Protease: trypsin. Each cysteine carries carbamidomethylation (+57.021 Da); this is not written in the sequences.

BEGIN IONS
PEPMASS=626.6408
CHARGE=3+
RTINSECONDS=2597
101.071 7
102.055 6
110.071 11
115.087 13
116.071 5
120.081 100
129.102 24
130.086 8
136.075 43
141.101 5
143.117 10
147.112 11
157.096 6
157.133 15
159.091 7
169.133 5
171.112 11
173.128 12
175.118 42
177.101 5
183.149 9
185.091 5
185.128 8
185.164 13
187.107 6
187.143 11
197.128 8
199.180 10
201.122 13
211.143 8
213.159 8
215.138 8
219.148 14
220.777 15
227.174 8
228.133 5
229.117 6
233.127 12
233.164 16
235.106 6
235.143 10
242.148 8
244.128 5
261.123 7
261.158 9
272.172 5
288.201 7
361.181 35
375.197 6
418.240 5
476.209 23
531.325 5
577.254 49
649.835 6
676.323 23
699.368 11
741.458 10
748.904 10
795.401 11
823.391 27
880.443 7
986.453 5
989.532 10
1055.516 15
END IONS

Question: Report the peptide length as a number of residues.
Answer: It has 16 residues.

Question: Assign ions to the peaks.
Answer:
y1 +R: 175.118
y3 +AD: 361.181
y4 +D: 476.209
y5 +T: 577.254
y6 +V: 676.323
y7 +F: 823.391
y8 +Y: 986.453
b7: 795.401
b9 +PY: 1055.516
a2: 235.106
int(SP-CO): 157.096
int(IS-CO): 173.128
int(SP): 185.091
int(IS): 201.122
int(PY-CO): 233.127
int(FI-CO): 233.164
int(DK): 244.128
int(PY): 261.123
int(FI): 261.158
imm(F): 120.081
imm(Y): 136.075

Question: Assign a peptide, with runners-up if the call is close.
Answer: FDKGFISPYFVTDADR
Reliability: 99%
Competing matches: none in contention